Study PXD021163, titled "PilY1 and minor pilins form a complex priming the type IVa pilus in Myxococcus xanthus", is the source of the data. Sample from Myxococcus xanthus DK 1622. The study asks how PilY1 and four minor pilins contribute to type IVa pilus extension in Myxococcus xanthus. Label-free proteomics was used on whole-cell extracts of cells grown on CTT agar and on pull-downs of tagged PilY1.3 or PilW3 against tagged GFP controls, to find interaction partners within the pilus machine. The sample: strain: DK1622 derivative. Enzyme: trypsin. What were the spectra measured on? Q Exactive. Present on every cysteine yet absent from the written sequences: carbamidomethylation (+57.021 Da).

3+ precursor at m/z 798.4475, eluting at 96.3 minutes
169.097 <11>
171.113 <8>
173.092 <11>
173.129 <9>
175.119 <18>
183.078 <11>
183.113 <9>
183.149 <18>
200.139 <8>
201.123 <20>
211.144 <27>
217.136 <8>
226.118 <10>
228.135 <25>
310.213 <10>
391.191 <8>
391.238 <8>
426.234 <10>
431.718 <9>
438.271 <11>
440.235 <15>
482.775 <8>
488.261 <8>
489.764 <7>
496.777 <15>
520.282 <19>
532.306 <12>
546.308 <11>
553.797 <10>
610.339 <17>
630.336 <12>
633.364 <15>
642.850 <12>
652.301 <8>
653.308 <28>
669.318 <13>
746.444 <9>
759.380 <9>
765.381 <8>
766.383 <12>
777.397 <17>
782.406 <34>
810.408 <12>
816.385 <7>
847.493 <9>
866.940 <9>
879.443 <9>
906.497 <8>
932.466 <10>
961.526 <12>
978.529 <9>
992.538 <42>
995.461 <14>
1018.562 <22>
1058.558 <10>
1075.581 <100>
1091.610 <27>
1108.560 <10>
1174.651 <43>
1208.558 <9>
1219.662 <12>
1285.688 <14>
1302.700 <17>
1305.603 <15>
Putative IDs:
1. LPKEENAPLVQVGGNTLLEMIK (fairly confident)
Chemical formula: C106H181N27O33S
Intensity explained: 64%
Bonds covered: 14 of 21
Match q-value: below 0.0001
Source protein: Beta sliding clamp (dnaN, Q1DFQ6)
Residues: 118-139
Organism: Myxococcus xanthus
Measured neutral mass: 2392.321 Da
Peak assignments: {"169.097": "AP internal", "183.149": "a2", "200.139": "VQ-CO internal", "211.144": "b2", "228.135": "VQ internal", "310.213": "PLV internal", "391.238": "y3", "431.718": "b8-NH3²⁺", "438.271": "PLVQ internal", "440.235": "b8²⁺", "488.261": "b9-NH3²⁺", "496.777": "b9²⁺", "520.282": "y4", "546.308": "b10²⁺", "610.339": "b11²⁺", "633.364": "y5", "642.850": "y12-H2O²⁺", "669.318": "PKEENA internal", "746.444": "y6", "765.381": "b7-NH3", "782.406": "b7", "847.493": "y7", "879.443": "b8", "961.526": "y8", "992.538": "b9", "1018.562": "y9", "1058.558": "y10-NH3", "1075.581": "y10", "1091.610": "b10", "1174.651": "y11", "1219.662": "b11", "1285.688": "y12-NH3", "1302.700": "y12"}